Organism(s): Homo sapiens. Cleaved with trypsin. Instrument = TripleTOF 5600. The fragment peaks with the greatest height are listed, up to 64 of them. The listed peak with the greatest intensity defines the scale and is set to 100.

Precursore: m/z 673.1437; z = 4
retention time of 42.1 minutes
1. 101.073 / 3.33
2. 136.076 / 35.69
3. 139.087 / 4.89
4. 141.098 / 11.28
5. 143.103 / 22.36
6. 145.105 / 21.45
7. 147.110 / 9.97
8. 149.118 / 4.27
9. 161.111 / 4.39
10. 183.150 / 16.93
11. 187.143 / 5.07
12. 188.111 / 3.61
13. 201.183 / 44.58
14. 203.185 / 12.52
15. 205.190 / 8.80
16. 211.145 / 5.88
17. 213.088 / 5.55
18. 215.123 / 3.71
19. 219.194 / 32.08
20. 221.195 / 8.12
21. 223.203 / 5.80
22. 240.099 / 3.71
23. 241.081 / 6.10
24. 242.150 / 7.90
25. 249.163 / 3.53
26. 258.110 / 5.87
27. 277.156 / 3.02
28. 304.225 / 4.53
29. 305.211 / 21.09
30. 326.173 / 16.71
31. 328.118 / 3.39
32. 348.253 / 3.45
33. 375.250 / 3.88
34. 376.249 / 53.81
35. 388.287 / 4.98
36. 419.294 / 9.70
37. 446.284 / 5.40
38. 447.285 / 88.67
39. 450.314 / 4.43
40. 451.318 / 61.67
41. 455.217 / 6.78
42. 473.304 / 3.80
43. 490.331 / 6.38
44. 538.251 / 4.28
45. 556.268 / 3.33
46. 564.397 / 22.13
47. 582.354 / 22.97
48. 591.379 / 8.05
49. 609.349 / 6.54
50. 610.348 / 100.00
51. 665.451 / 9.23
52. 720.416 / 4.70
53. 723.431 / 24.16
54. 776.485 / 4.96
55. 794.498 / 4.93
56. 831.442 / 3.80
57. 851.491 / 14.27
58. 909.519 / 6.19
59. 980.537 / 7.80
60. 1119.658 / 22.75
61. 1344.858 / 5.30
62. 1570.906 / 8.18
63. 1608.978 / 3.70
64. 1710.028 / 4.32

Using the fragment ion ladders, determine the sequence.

Precursor: m/z 673.1437; charge: 4+; neutral mass: 2688.546 Da.

y series | from C-terminus | start H2O + H+ (19.018):
y1 451.318: +432.300 = K(+304.21)
y2 564.397: +113.079 = L/I
y3 665.451: +101.054 = T
y4 794.498: +129.047 = E
y5 909.519: +115.021 = D
y7 1119.658: +210.139 = perhaps L/I + P (order unknown)
y9 1608.978: +489.320 = perhaps G + K(+304.21) (order unknown)
y10 1710.028: +101.050 = T
Delta mass, final y ion to intact peptide (MH+): 979.52 = residues left unassigned

b series | from N-terminus | start H+ (1.007):
b1 376.249: +375.242 = A with the terminal +304.21
b2 447.285: +71.036 = A
b3 610.348: +163.063 = Y
b4 723.431: +113.083 = L/I
b5 851.491: +128.060 = Q
b6 980.537: +129.046 = E
b ion 1570.906: +590.369 = residues left unassigned

Partial sequence: [iTRAQ8plex]-AAYLQET[489.320 Da][210.139 Da]DETLK[iTRAQ8plex]. I and L are not distinguished.

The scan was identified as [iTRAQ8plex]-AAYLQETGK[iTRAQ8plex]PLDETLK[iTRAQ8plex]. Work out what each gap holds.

489.320 Da is GK[iTRAQ8plex], whose residues add up to 489.322.
210.139 Da is PL, whose residues add up to 210.137.
Whole peptide: calculated 2688.547 Da, measured 2688.546.

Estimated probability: 99%
What each peak is:
m/z 451.318: y1
m/z 564.397: y2
m/z 665.451: y3
m/z 794.498: y4
m/z 909.519: y5
m/z 1119.658: y7
m/z 776.485: y8++
m/z 1608.978: y9
m/z 1710.028: y10
m/z 376.249: b1
m/z 447.285: b2
m/z 610.348: b3
m/z 723.431: b4
m/z 851.491: b5
m/z 980.537: b6
m/z 1570.906: b9
m/z 348.253: a1
m/z 419.294: a2
m/z 582.354: a3
m/z 183.150: internal PL-CO
m/z 211.145: internal PL
m/z 240.099: internal QE-H2O
m/z 242.150: internal LQ
m/z 258.110: internal QE
m/z 277.156: internal YL
m/z 326.173: internal PLD
m/z 455.217: internal PLDE
m/z 490.331: internal GK[iTRAQ8plex]
m/z 591.379: internal TGK[iTRAQ8plex]
m/z 720.416: internal ETGK[iTRAQ8plex]
m/z 136.076: imm Y
m/z 305.211: whole tag